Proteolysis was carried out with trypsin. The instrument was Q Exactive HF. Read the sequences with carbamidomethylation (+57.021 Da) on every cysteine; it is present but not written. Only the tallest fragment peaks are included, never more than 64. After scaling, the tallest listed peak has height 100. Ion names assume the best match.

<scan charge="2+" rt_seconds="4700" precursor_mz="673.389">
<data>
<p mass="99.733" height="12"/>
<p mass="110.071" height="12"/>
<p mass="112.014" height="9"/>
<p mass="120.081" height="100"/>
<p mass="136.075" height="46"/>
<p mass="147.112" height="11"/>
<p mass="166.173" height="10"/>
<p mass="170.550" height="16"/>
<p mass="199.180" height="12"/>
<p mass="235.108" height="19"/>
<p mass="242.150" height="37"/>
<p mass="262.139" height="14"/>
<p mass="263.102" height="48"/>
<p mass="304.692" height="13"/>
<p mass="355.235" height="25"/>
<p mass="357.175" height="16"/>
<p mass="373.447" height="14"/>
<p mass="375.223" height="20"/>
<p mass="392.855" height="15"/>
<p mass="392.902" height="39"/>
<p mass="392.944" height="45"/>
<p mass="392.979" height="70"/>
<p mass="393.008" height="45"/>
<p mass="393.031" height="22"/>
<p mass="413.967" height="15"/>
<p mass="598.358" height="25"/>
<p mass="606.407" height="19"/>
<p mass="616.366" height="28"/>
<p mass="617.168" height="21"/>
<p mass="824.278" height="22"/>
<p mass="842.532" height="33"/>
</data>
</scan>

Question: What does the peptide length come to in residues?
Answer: Residue count: 11.

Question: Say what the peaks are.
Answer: 120.081 -> Imm-F, 147.112 -> y1, 235.108 -> a2, 262.139 -> y2, 263.102 -> b2, 355.235 -> int. IQL, 357.175 -> int. DIQ, 375.223 -> y3, 598.358 -> y5-18, 616.366 -> y5, 842.532 -> y7

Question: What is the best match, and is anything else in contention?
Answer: FDIQLIQLLDK
Match probability: 99%
Not ruled out: none